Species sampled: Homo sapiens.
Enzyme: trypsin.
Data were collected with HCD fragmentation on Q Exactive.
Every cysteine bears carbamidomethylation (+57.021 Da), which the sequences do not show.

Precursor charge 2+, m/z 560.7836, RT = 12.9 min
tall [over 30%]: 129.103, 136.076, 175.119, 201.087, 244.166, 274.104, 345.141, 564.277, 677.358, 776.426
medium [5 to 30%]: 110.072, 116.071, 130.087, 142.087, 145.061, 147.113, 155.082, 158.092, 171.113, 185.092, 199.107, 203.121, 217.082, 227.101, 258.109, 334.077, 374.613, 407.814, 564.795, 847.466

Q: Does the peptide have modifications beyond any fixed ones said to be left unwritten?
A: None to report.

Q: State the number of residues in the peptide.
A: The peptide has 11 residues.

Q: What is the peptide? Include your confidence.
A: SGEAVISNTSR
Reliability: confident, 99%
Other possibilities: none

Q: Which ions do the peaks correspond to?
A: [(145.061, "b2"), (158.092, "y1-NH3"), (171.113, "internal-AV"), (175.119, "y1"), (201.087, "internal-EA"), (258.109, "internal-GEA"), (274.104, "b3"), (345.141, "b4"), (564.277, "y5"), (677.358, "y6"), (776.426, "y7"), (847.466, "y8")]

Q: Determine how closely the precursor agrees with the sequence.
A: m/z calculated: 560.7833. Resulting error: +0.6 ppm.

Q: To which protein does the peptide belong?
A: PH-interacting protein (PHIP, Q8WWQ0), residues 659 to 669.

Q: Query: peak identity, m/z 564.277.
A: The m/z 564.277 peak is y5, meaning the last 5 residues (SNTSR), charge 1+.